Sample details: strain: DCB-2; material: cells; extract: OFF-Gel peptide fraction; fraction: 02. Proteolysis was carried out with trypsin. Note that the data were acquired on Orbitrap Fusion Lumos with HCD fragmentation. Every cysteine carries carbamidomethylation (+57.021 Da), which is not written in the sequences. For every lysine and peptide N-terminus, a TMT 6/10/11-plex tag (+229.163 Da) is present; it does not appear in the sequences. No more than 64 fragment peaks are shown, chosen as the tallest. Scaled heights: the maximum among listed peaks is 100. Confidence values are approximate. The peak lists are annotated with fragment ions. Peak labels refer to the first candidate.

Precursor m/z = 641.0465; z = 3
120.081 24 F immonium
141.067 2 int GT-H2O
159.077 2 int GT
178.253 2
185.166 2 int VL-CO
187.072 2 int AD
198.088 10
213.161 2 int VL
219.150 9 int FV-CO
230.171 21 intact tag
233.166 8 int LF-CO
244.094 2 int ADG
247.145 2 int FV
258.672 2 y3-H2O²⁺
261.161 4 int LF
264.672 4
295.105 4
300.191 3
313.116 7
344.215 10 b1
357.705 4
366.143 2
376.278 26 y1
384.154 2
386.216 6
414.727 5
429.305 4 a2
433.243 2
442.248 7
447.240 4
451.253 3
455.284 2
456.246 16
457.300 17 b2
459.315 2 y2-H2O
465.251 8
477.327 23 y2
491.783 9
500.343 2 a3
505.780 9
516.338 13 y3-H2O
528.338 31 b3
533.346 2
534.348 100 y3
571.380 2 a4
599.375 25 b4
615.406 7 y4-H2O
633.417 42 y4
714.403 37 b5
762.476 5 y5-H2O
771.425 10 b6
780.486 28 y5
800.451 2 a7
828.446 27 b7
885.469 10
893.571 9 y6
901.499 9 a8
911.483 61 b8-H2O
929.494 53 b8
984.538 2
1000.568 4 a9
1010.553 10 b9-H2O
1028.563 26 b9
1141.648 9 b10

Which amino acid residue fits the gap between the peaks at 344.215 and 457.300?
The gap amounts to 113.085; the matching residue is leucine or isoleucine (L/I) at residue mass 113.084.

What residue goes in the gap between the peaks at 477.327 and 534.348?
Gap: 57.021 | Match: glycine (G) | Residue mass: 57.021

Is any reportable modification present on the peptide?
No, none to report.

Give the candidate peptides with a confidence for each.
NLAADGGTVLFVGTK - high

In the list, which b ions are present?
b1, b2, b3, b4, b5, b6, b7, b8, b9 and b10.